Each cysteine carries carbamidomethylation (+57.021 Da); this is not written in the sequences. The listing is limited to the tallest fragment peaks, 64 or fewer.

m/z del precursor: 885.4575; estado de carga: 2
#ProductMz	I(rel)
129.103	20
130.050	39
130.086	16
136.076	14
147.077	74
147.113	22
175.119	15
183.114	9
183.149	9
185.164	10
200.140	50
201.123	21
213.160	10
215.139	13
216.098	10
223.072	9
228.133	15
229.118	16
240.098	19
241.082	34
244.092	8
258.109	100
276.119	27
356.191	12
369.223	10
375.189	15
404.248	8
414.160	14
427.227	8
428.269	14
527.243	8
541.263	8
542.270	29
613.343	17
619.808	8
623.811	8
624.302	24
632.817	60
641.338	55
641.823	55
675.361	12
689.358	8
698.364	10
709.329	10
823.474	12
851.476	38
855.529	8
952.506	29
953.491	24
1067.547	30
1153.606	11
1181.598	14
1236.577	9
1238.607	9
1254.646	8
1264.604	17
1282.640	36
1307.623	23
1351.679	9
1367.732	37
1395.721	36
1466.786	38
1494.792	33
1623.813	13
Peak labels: {"147.077": "y1 +Q", "276.119": "y2 +E", "375.189": "y3 +V", "542.270": "b5", "641.338": "b6 +V", "851.476": "b8 +PI", "1067.547": "b10 +TD", "1181.598": "b11 +N", "1282.640": "b12 +T", "641.823": "b12(2+)", "1395.721": "b13 +I", "698.364": "b13(2+)", "1494.792": "b14 +V", "130.050": "y1-17", "258.109": "y2-18", "1367.732": "y12-17", "632.817": "b12-18(2+)", "689.358": "b13-18(2+)", "613.343": "a6", "823.474": "a8", "1254.646": "a12", "185.164": "internal IV-28", "201.123": "internal VE-28", "213.160": "internal IV", "215.139": "internal IT", "216.098": "internal NT", "229.118": "internal VE", "541.263": "internal PITDN"}
Leading candidate: VDGNRVPITDNTIVEQ
Probability: 0.99
Modifications: none | Chemical formula: C74H124N22O28 | Precursor error: +2.8 ppm | Matched intensity: 59% | Bonds covered: 9 of 15 | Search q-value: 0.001 | Source protein: Large ribosomal subunit protein uL30 (rpl-7, O01802) | Residues: 158-173 | Termini: one end was not made by the enzyme

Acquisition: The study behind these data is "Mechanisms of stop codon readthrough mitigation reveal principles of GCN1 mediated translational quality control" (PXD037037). Species listed for the study: Caenorhabditis elegans and Homo sapiens. Digestion enzyme: trypsin. How were the spectra acquired? On Q Exactive HF, using HCD.